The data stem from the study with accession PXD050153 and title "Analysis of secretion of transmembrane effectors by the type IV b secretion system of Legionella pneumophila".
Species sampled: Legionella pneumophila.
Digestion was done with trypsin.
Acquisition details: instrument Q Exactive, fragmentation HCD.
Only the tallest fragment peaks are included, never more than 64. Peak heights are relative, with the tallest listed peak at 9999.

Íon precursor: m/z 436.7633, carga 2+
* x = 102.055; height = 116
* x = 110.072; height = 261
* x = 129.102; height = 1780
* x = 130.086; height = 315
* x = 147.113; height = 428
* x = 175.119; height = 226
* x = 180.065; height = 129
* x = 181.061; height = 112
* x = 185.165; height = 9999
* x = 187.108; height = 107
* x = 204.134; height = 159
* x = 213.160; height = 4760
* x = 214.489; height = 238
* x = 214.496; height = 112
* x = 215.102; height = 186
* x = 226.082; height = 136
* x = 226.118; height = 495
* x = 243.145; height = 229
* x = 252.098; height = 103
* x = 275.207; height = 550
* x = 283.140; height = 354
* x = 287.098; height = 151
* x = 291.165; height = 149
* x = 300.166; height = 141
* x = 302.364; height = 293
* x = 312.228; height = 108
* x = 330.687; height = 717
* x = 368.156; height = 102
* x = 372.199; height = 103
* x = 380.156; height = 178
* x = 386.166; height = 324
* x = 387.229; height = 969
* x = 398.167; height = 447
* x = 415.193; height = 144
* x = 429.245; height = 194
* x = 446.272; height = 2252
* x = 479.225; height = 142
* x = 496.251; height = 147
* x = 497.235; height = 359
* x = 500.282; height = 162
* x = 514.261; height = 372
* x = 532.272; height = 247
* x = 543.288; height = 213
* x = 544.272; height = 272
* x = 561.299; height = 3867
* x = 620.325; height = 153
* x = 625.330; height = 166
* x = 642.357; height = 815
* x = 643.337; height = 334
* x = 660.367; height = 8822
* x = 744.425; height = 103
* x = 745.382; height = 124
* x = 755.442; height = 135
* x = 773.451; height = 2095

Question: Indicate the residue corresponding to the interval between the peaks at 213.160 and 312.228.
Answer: The spacing of 99.068 matches valine (V), whose residue mass is 99.068.

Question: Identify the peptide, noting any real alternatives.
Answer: VLVDGNKK, probability 0.99

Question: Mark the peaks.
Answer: 147.11 [y(1)], 275.21 [y(2)], 446.27 [y(4)], 561.30 [y(5)], 660.37 [y(6)], 330.69 [y(6)^2], 773.45 [y(7)], 387.23 [y(7)^2], 213.16 [b(2)], 312.23 [b(3)], 129.10 [y(1)-18], 130.09 [y(1)-17], 429.25 [y(4)-17], 543.29 [y(5)-18], 544.27 [y(5)-17], 642.36 [y(6)-18], 643.34 [y(6)-17], 755.44 [y(7)-18], 185.17 [a(2)], 187.11 [internal-VD-28], 215.10 [internal-VD], 243.15 [internal-NK], 287.10 [internal-DGN], 300.17 [internal-GNK], 386.17 [internal-VDGN], 415.19 [internal-DGNK]

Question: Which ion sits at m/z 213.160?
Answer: mz=213.160; ion=b(2); description=the first 2 residues (VL), charge 1+

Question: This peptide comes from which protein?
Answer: Thioesterase domain-containing protein (JBK99_10455, A0AAQ2I674), residues 232 to 239 (not unique: other genes encoding it, 4).

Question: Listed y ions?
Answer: y1, y2, y4, y5, y6 and y7.

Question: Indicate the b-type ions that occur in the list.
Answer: b2 and b3.